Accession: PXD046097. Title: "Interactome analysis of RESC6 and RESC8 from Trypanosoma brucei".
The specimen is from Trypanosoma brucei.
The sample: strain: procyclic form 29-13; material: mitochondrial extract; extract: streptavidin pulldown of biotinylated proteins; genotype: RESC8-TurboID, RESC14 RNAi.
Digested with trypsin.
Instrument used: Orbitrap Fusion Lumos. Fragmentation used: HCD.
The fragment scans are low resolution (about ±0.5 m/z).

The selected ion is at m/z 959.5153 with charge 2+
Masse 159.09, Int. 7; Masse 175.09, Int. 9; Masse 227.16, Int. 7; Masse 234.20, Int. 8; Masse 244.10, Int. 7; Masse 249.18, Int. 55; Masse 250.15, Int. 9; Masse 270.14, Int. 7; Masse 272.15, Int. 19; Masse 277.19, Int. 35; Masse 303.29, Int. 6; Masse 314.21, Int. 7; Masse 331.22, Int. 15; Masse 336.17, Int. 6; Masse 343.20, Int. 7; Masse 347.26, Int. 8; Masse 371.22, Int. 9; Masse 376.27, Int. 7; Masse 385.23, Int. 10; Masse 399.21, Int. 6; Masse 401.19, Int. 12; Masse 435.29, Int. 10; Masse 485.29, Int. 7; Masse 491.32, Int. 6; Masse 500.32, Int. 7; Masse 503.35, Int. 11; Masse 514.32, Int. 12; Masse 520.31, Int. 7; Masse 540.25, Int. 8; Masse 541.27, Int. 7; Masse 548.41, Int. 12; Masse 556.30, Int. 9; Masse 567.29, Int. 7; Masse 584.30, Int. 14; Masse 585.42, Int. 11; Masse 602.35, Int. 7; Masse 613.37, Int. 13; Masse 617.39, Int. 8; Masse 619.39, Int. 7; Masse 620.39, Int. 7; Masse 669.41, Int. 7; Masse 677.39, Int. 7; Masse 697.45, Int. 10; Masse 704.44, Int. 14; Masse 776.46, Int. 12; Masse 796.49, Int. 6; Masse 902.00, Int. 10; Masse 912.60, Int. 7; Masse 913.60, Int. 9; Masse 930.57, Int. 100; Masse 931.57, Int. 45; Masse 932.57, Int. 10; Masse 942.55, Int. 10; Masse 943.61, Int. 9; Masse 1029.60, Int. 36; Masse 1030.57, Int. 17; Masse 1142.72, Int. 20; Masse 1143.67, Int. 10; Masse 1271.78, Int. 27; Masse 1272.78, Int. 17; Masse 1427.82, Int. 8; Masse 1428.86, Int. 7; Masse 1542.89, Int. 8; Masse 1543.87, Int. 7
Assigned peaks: 234.20: y2 | 249.18: a2 | 277.19: b2 | 347.26: y3 | 376.27: b3 | 485.29: y5-H2O | 491.32: b4 | 503.35: y5 | 520.31: a5 | 548.41: b5 | 617.39: y6 | 619.39: a6 | 704.44: y7 | 776.46: b7 | 912.60: y9-H2O | 913.60: y9-NH3 | 930.57: y9 | 931.57: y9 13C | 1029.60: y10 | 1030.57: y10 13C | 1142.72: y11 | 1143.67: y11 13C | 1271.78: y12 | 1272.78: y12 13C | 1427.82: y14 | 1428.86: y14 13C | 1542.89: y15
Likeliest peptide: YIVDGVEIVPESNGVLSK
Estimated confidence: 0.99
PTMs: none
Molecular formula: C86H140N20O29
Error: +3.4 ppm
Matched intensity: 60%
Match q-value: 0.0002
From protein: Uncharacterized protein (Tb11.01.8770, Q380Y7)
Position in protein: 340-357